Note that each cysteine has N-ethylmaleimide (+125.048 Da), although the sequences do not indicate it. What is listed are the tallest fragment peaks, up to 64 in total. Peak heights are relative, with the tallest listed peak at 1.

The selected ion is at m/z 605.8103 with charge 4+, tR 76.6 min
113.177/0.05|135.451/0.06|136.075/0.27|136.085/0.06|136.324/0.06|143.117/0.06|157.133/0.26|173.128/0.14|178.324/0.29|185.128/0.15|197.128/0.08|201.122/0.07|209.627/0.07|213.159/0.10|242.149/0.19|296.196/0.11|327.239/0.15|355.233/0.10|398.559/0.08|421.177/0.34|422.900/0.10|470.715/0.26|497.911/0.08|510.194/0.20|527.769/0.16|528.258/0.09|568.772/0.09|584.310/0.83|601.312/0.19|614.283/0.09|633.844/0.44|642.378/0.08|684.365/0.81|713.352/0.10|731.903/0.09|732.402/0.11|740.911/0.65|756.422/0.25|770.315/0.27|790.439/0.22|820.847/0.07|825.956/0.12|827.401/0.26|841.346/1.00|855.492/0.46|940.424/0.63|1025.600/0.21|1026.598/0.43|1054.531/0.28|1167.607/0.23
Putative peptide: AHEGDPYAVLTVLNLNVHESNK, secure, 99%
Chemical formula: C106H166N30O35; Monoisotopic mass: 2419.2132 Da; Matched intensity: 70%; Protein: BY PROTMAP: gi|472587423|gb|EMS24922.1| protein bcp1 [Rhodosporidium toruloides NP11] gi|647401355|emb|CDR47529.1| RHTO0S14e04918g1_1 [Rhodosporidium toruloides] (FGENESH: predicted gene_2.700, A0A0K3CAV2); Taxon: Rhodotorula toruloides; Precursor neutral mass: 2419.212 Da; Order not shown by the fragments: A1-D5, P6-Y7, N14-L15, H18-K22
Interpreted peaks: b8 841.346, y10^2+ 584.310, y12^2+ 684.365, y13^2+ 740.911, b9 940.424, y11^2+ 633.844, b8^2+ 421.177, y9 1054.531, immonium Y 136.075, b7 770.315, b9^2+ 470.715, y7 827.401, y10 1167.607, y14^2+ 790.439, b5 510.194, parent-H2O^4+ 601.312, y9^2+ 527.769, internal TV-CO 173.128, y15^2+ 825.956, y13-NH3^2+ 732.402, y6 713.352, internal VL 213.159, y11^3+ 422.900, y13-H2O^2+ 731.903, y5 614.283, b11-H2O^2+ 568.772, internal TV 201.122
Likely interfering peptide: ALGIVNPLDGIK (2+), giving b2 185.128, b3 242.149, b4 355.233, y6 642.378, y7 756.422, y8 855.492, y10 1025.600

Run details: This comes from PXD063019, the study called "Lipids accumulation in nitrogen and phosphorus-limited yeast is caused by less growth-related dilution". The study covers Yarrowia lipolytica and Rhodotorula toruloides. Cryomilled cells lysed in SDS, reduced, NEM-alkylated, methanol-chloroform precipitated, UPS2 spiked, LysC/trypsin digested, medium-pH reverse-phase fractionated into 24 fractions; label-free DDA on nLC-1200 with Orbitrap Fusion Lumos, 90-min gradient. Experimental condition: strain: IFO0880; material: cells; method: label-free data-dependent acquisition, Orbitrap Fusion Lumos. The proteins had been digested by trypsin. The method of fragmentation was HCD.